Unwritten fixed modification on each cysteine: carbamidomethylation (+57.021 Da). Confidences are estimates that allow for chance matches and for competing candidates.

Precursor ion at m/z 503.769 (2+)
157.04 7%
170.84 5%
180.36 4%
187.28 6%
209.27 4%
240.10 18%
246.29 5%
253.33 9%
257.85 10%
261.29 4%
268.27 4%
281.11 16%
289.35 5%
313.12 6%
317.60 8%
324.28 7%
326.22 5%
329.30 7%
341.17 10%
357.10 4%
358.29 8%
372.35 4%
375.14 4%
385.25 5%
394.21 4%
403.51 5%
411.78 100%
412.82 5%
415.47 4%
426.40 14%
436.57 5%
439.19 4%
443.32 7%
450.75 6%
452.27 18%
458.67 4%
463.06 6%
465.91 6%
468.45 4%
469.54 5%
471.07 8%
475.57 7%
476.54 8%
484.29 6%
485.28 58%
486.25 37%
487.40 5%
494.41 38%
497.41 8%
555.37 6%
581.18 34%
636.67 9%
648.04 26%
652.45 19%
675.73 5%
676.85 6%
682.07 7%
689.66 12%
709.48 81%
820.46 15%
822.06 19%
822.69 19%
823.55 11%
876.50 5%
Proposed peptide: LAIGAEYNR (prob. 99%)
Mods: none
Theoretical neutral mass: 1005.5243 Da
Protein match: Isonitrile hydratase like protein (HYQ45_004257, A0A8I2ZWE4)
Protein positions: 222-230
Taxon: Verticillium longisporum
Observed mass: 1005.523 Da
Peak labels:
157.04 7% "none"
170.84 5% "none"
180.36 4% "none"
187.28 6% "none"
209.27 4% "none"
240.10 18% "none"
246.29 5% "none"
253.33 9% "none"
257.85 10% "none"
261.29 4% "none"
268.27 4% "none"
281.11 16% "none"
289.35 5% "y(2)"
313.12 6% "none"
317.60 8% "none"
324.28 7% "none"
326.22 5% "none"
329.30 7% "none"
341.17 10% "none"
357.10 4% "none"
358.29 8% "none"
372.35 4% "none"
375.14 4% "none"
385.25 5% "none"
394.21 4% "none"
403.51 5% "none"
411.78 100% "y(7)++"
412.82 5% "none"
415.47 4% "none"
426.40 14% "b(5)"
436.57 5% "none"
439.19 4% "none"
443.32 7% "none"
450.75 6% "none"
452.27 18% "y(3)"
458.67 4% "none"
463.06 6% "none"
465.91 6% "none"
468.45 4% "none"
469.54 5% "none"
471.07 8% "none"
475.57 7% "none"
476.54 8% "none"
484.29 6% "none"
485.28 58% "none"
486.25 37% "none"
487.40 5% "none"
494.41 38% "p-H2O++"
497.41 8% "none"
555.37 6% "b(6)"
581.18 34% "y(4)"
636.67 9% "none"
648.04 26% "none"
652.45 19% "y(5)"
675.73 5% "none"
676.85 6% "none"
682.07 7% "none"
689.66 12% "none"
709.48 81% "y(6)"
820.46 15% "none"
822.06 19% "none"
822.69 19% "y(7)"
823.55 11% "y(7) iso1"
876.50 5% "y(8)-NH3"

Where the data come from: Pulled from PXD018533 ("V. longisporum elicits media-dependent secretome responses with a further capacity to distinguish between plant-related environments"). The sample was sourced from Verticillium longisporum. Experimental condition: strain: Vl43; material: culture supernatant (exoproteome); medium: simulated xylem medium; time: 4 days in test medium after 4 days pre-culture. Protein cleavage by trypsin. Spectra from LTQ Orbitrap Velos, fragmentation method CID. Fragment masses are of low resolution, good to about 0.5 m/z.